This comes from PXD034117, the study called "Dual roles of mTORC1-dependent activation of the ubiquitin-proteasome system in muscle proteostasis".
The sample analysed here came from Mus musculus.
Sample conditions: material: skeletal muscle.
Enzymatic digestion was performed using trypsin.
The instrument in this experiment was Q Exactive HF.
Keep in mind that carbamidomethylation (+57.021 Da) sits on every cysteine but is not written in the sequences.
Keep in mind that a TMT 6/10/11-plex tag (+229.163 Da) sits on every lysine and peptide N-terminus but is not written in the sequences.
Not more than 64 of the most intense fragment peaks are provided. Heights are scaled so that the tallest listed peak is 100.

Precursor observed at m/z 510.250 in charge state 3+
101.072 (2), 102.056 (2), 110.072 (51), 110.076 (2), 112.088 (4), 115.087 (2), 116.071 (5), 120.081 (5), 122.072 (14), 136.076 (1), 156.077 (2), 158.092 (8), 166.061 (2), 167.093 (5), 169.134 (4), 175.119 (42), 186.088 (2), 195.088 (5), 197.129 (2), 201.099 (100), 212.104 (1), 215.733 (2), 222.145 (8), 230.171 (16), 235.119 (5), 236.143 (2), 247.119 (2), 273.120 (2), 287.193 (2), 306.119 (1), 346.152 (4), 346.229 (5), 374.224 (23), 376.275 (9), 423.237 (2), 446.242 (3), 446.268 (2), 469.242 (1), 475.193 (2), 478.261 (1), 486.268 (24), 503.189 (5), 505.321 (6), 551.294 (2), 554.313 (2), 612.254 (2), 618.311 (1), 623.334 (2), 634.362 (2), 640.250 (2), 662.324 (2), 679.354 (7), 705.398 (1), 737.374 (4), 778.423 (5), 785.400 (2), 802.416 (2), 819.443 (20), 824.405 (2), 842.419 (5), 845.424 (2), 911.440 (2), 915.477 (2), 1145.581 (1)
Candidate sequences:
#1 GSPM(+15.99)SSGGHPVDR (very likely, 90%)
Elemental formula: C59[13C]4H102N19[15N]O22S; Theoretical neutral mass: 1527.7303 Da; Intensity explained: 43%; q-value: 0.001; Observed mass: 1527.728 Da; Order taken from the database: P3-M4, P10-D12
Ions assigned: imm. H 110.072, imm. R-NH3 112.088, y1-NH3 158.092, y1 175.119, tag ion 230.171, y2-NH3 273.120, b1 287.193, a2 346.229, b2 374.224, y4-NH3 469.242, y4 486.268, b4-CH4SO 554.313, b4 618.311, y5 623.334, y7 737.374, b7-CH4SO 785.400, y8 824.405, b8-CH4SO 842.419, y9 911.440